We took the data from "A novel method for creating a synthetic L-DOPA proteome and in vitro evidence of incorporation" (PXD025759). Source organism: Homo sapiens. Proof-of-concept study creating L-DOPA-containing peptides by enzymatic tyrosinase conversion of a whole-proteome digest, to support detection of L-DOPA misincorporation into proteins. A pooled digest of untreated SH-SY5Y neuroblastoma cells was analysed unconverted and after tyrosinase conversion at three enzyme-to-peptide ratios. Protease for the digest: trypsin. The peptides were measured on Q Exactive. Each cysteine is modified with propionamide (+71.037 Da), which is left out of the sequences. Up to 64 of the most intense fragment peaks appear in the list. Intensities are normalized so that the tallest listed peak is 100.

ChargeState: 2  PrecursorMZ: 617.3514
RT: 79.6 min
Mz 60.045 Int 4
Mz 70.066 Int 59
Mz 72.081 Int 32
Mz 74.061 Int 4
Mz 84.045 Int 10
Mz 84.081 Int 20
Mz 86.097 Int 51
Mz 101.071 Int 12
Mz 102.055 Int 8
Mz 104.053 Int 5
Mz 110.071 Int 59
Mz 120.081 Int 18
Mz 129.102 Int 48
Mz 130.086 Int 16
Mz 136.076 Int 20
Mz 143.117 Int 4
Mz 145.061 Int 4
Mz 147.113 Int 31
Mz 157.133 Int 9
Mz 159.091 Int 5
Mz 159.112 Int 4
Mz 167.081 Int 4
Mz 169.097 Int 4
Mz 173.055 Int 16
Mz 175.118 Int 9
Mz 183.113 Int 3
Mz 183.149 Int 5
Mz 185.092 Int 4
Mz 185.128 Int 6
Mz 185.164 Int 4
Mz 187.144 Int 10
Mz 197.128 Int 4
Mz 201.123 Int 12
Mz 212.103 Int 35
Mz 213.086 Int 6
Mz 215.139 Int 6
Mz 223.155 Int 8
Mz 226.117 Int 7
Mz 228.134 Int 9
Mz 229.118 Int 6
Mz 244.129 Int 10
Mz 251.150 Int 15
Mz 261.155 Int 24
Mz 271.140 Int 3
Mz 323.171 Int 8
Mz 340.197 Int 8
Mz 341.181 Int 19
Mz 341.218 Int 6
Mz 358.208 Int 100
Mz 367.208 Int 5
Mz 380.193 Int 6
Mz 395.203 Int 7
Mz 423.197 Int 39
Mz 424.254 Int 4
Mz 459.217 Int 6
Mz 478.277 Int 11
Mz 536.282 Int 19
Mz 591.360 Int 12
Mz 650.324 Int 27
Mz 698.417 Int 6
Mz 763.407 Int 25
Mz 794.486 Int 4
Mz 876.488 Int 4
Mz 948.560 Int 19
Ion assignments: 147.113 (y1+ +K); 261.155 (y2+ +N); 358.208 (y3+ +P); 698.417 (y6+ +NLI); 948.560 (y8+ +HI); 173.055 (b1+ +(carb)-E); 423.197 (b3+ +LH); 536.282 (b4+ +I); 650.324 (b5+ +N); 763.407 (b6+ +L); 876.488 (b7+ +I); 129.102 (y1-H2O+); 130.086 (y1-NH3+); 244.129 (y2-NH3+); 340.197 (y3-H2O+); 341.181 (y3-NH3+); 145.061 (a1+); 395.203 (a3+); 212.103 (int(PN)); 223.155 (int(LH-CO)); 228.134 (int(IN)); 251.150 (int(LH)); 341.218 (int(INL)); 478.277 (int(LHIN)); 70.066 (imm. P); 84.045 (imm. E-H2O); 84.081 (imm. K-NH3); 86.097 (imm. L/I); 102.055 (imm. E); 110.071 (imm. H)
Assignment: (carb)-ELHINLIPNK, 0.90
Chemical formula: C55H92N16O16
Precursor error: +0.4 ppm
Matched intensity: 74%
Backbone bonds with an ion: 9 of 9
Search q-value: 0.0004
Measured neutral mass: 1232.688 Da
Order not fixed by the main ion series: none